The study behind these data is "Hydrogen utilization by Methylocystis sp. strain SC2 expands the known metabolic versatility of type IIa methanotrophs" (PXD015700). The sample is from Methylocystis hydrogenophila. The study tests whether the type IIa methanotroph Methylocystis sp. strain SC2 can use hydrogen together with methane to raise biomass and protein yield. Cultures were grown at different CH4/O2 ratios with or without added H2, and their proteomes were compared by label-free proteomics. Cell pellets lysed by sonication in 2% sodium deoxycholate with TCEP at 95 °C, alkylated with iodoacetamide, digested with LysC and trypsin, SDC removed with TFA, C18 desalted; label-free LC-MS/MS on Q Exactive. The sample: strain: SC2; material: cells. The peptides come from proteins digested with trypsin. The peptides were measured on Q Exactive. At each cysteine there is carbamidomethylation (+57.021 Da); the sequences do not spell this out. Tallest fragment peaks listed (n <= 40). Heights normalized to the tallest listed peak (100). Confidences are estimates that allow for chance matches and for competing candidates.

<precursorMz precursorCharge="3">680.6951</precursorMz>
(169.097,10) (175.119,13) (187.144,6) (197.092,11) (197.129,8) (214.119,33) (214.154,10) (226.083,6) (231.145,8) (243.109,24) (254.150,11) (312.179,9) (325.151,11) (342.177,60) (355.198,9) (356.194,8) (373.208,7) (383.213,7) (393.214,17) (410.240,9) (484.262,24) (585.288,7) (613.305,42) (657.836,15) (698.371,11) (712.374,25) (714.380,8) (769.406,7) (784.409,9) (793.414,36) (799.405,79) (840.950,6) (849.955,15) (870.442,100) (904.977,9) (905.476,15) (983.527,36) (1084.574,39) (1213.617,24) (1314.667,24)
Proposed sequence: VNQIGTLTETLASVETAHR (99%)
Monoisotopic mass: 2039.0647 Da | Precursor error: -0.6 ppm | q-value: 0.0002 | Observed mass: 2039.063 Da
Peak annotations:
| m/z | ion |
|---|---|
| 870.442 | y8 |
| 799.405 | y7 |
| 342.177 | b3 |
| 613.305 | y5 |
| 1084.574 | y10 |
| 793.414 | y15++ |
| 983.527 | y9 |
| 214.119 | b2 |
| 712.374 | y6 |
| 243.109 | NQ internal |
| 484.262 | y4 |
| 1314.667 | y12 |
| 1213.617 | y11 |
| 849.955 | y16++ |
| 905.476 | y17-NH3++ |
| 657.836 | y12++ |
| 175.119 | y1 |
| 325.151 | b3-NH3 |
| 197.092 | b2-NH3 |
| 904.977 | y17-H2O++ |
| 784.409 | y15-H2O++ |
| 312.179 | y2 |
| 356.194 | NQI internal |
| 714.380 | y13++ |
| 383.213 | y3 |
| 373.208 | GTLT internal |
| 840.950 | y16-H2O++ |